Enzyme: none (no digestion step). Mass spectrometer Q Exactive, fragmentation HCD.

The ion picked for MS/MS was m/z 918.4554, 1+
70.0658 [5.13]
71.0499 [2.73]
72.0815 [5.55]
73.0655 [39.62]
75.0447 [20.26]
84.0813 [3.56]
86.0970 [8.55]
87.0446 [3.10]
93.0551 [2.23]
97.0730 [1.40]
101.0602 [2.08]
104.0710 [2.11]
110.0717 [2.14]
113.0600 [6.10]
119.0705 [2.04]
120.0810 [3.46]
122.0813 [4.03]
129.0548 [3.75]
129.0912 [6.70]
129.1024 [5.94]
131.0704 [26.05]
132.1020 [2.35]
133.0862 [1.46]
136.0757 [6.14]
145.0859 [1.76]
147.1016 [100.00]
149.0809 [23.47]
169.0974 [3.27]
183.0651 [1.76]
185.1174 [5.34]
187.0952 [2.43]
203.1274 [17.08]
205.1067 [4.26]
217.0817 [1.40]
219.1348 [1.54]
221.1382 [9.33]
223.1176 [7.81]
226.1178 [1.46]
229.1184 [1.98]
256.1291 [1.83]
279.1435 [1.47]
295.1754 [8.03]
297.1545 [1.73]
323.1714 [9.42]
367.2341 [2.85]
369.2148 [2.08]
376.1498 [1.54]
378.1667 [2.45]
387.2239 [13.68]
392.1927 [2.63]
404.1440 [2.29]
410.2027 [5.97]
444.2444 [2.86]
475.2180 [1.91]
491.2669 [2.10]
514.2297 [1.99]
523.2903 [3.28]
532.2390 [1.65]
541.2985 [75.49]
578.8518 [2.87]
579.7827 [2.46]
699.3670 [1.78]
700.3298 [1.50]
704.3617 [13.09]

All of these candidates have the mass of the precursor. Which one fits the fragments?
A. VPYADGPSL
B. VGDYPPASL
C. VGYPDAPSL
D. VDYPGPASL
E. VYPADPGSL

Best fit: D

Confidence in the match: 99%
Matched peaks: 132.1020 -> y1 | 219.1348 -> y2 | 387.2239 -> y4 | 444.2444 -> y5 | 541.2985 -> y6 | 704.3617 -> y7 | 378.1667 -> b3 | 475.2180 -> b4 | 532.2390 -> b5 | 700.3298 -> b7 | 369.2148 -> y4-H2O | 523.2903 -> y6-H2O | 514.2297 -> b5-H2O | 226.1178 -> internal GPA | 256.1291 -> internal PAS | 323.1714 -> internal PGPA | 376.1498 -> internal DYP | 410.2027 -> internal PGPAS | 70.0658 -> P immonium | 72.0815 -> V immonium | 86.0970 -> L/I immonium | 136.0757 -> Y immonium